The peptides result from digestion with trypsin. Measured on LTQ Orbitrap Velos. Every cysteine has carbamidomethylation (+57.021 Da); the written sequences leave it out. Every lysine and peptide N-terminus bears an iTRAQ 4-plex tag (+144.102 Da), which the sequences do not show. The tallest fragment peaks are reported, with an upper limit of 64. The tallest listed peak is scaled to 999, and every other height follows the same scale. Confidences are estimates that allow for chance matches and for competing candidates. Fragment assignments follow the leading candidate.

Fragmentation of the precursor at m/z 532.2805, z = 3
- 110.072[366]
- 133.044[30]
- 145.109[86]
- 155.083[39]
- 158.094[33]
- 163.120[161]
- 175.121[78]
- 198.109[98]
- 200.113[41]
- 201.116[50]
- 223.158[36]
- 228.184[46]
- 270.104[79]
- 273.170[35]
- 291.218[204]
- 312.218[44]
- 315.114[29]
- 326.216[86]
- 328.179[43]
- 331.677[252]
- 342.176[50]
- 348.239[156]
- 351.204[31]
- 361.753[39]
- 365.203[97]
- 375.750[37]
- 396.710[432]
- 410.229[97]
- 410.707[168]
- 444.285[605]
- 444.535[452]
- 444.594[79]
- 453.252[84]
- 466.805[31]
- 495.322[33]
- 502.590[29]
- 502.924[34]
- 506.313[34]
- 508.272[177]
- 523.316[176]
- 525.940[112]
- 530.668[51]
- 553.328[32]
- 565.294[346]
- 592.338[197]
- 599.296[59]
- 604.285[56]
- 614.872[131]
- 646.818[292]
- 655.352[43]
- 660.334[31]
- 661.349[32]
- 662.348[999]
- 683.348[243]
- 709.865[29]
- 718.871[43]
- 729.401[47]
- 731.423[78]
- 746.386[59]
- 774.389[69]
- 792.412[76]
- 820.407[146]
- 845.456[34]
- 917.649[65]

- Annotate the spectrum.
  m/z 110.072: imm. H
m/z 133.044: imm. C(cam)
m/z 145.109: whole tag
m/z 155.083: internal PG
m/z 273.170: b1
m/z 291.218: y1
m/z 315.114: internal PGC
m/z 331.677: y5 2+
m/z 342.176: b4 2+
m/z 348.239: y2
m/z 410.229: b2
m/z 410.707: b5 2+
m/z 495.322: a3
m/z 508.272: y3
m/z 523.316: b3
m/z 565.294: y4
m/z 655.352: a4
m/z 662.348: y5
m/z 683.348: b4
m/z 792.412: a5
m/z 820.407: b5

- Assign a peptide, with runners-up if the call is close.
  QHICHIPGCGK [0.99]

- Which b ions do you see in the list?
  b1, b2, b3, b4 and b5.